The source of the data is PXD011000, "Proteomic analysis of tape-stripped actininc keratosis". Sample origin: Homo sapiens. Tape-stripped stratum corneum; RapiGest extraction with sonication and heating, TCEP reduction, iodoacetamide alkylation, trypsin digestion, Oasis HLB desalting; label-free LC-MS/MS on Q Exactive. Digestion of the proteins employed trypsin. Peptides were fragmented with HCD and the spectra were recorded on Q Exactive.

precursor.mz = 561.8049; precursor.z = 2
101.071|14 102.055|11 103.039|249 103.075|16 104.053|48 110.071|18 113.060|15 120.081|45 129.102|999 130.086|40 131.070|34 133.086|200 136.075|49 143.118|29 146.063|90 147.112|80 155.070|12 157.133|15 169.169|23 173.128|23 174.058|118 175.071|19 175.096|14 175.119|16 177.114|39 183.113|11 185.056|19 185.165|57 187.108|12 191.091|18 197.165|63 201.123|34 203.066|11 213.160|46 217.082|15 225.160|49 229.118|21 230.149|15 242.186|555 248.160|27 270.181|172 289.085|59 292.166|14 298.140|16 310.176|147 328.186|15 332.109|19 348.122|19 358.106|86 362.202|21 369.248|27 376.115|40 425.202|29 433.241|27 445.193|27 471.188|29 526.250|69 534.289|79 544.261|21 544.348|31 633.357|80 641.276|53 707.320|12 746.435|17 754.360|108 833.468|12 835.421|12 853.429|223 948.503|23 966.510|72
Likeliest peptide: (cam)-VLVLDTDYK (confidence 85%)
Modified residues: carbamidomethylation on the N-terminus | Molecular formula: C51H83N11O17 | Precursor mass error: -1.4 ppm | Share of listed intensity explained: 61% | Backbone bonds with an ion: 8 of 8 | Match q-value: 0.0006 | Protein match: Beta-lactoglobulin (LGB, P02754) | Measured neutral mass: 1121.595 Da
Interpreted peaks:
147.112 y1
310.176 y2
425.202 y3
526.250 y4
641.276 y5
754.360 y6
853.429 y7
966.510 y8
270.181 b2
369.248 b3
130.086 y1-NH3
292.166 y2-H2O
835.421 y7-H2O
948.503 y8-H2O
129.102 a1
242.186 a2
185.165 internal LV-CO
201.123 internal LD-CO
213.160 internal LV
217.082 internal DT
229.118 internal LD
328.186 internal VLD
332.109 internal DTD
445.193 internal LDTD
136.075 Imm-Y